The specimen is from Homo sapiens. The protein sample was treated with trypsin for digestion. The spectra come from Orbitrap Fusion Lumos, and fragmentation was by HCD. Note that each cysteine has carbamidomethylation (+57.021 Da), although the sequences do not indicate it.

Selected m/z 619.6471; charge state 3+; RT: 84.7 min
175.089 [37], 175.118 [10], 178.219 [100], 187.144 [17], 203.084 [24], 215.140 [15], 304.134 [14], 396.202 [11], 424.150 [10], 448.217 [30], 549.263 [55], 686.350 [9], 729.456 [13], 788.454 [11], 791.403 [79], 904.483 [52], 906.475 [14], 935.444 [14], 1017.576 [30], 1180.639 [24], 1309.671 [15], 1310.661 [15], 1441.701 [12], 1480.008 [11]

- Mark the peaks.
  175.09 → a2
175.12 → y1
187.14 → TL-CO internal
203.08 → b2
215.14 → TL internal
304.13 → b3
396.20 → y6++
448.22 → y4
549.26 → y5
791.40 → y6
904.48 → y7
935.44 → b8-H2O
1017.58 → y8
1180.64 → y9
1309.67 → y10

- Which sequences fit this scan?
  AMTLMEYLIK(gg)TGSER
Confidence in the match: 0.99

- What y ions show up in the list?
  y1, y4, y5, y6, y7, y8, y9 and y10.